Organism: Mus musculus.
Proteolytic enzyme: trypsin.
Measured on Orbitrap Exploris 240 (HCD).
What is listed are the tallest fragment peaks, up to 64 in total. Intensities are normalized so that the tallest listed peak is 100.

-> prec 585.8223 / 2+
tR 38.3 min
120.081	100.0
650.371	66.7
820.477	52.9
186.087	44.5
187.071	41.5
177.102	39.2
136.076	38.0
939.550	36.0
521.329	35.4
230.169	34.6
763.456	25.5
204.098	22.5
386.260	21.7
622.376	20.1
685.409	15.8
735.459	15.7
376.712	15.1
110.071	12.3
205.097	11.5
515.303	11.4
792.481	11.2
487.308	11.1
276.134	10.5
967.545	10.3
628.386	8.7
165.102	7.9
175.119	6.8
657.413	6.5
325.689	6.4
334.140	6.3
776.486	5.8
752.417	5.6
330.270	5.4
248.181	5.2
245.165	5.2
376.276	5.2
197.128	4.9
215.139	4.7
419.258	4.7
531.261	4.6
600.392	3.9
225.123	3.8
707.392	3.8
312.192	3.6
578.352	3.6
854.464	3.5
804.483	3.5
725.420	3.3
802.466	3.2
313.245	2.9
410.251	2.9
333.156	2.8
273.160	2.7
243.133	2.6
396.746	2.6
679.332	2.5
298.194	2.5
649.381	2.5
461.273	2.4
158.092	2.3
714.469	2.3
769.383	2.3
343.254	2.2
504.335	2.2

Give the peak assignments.
204.098	y2
521.329	b2
650.371	b3
763.456	b4
820.477	b5
967.545	b6
186.087	y2-H2O
187.071	y2-NH3
333.156	y3-H2O
334.140	y3-NH3
802.466	b5-H2O
622.376	a3
735.459	a4
792.481	a5
939.550	a6
177.102	internal GF-CO
205.097	internal GF
215.139	internal EL-CO
225.123	internal EL-H2O
243.133	internal EL
276.134	internal FQ
487.308	internal K[TMT6plex]E
600.392	internal K[TMT6plex]EL
657.413	internal K[TMT6plex]ELG
120.081	immonium F
136.076	immonium Y
230.169	whole tag

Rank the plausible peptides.
YK[TMT6plex]ELGFQG 98%

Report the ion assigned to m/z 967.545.
The peak at m/z 967.545 is the ion b6, which here means the first 6 residues (YKELGF), charge 1+.

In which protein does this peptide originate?
Myoglobin (Mb, P04247), residues 147 to 154 (not unique: other genes encoding it, 1).